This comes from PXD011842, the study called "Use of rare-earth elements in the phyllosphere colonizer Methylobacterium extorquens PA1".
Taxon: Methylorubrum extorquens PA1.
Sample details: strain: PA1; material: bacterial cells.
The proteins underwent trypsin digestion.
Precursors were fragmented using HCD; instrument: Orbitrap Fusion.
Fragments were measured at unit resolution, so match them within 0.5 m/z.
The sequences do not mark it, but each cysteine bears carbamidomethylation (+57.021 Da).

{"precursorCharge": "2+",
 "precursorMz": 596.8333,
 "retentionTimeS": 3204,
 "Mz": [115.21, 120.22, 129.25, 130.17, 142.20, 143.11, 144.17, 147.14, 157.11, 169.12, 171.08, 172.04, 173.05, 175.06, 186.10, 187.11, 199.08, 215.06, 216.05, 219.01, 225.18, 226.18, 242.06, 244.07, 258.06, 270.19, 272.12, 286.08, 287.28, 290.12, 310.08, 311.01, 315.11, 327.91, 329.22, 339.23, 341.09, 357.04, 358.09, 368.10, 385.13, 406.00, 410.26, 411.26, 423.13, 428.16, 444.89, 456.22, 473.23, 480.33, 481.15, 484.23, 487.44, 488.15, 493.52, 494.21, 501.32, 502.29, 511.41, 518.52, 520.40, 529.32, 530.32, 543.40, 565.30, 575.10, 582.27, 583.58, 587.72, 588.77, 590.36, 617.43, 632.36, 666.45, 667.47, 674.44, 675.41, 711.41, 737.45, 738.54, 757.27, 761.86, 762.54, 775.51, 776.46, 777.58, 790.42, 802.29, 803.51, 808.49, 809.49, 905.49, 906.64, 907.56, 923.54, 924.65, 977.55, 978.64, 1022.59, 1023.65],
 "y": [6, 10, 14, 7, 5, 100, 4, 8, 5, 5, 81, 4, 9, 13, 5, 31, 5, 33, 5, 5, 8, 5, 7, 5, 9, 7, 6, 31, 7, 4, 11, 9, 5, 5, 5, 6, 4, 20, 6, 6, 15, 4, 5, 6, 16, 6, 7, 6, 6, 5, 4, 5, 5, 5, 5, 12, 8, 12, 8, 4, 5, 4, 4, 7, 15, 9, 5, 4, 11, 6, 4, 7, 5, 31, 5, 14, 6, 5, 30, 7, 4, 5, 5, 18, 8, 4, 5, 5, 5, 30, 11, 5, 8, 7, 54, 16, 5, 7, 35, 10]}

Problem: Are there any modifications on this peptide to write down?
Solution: The answer is no.

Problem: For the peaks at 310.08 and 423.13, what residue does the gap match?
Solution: The distance between the peaks is 113.05, which fits the residue mass of leucine or isoleucine (L/I), 113.08.

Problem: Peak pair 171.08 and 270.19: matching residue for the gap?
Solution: Measured gap 99.11 versus residue mass 99.07: a match to valine (V).

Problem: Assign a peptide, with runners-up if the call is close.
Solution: AVVDAATAALYK
Estimated confidence: confident

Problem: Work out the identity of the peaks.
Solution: y1 147.14; y2 310.08; y3 423.13; y4 494.21; y5 565.30; y6 666.45; y7 737.45; y8 808.49; y9 923.54; y10 1022.59; b2 171.08; b3 270.19; b4 385.13; b5 456.22; y8-18 790.42; y9-18 905.49; a2 143.11; a3 242.06; a4 357.04; a5 428.16; parent-18^2+ 587.72; y6 13C 667.47; y7 13C 738.54; y8 13C 809.49; y9 13C 924.65; y10 13C 1023.65

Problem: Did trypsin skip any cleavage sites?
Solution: None.

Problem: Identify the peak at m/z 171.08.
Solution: m/z 171.08 is labelled b2, which refers to the first 2 residues (AV), charge 1+.

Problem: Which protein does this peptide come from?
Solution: Amino acid ABC transporter substrate-binding protein (BK022_20160, A0A1S1P2L0), residues 245 to 256 (other genes whose proteins hold it: 1).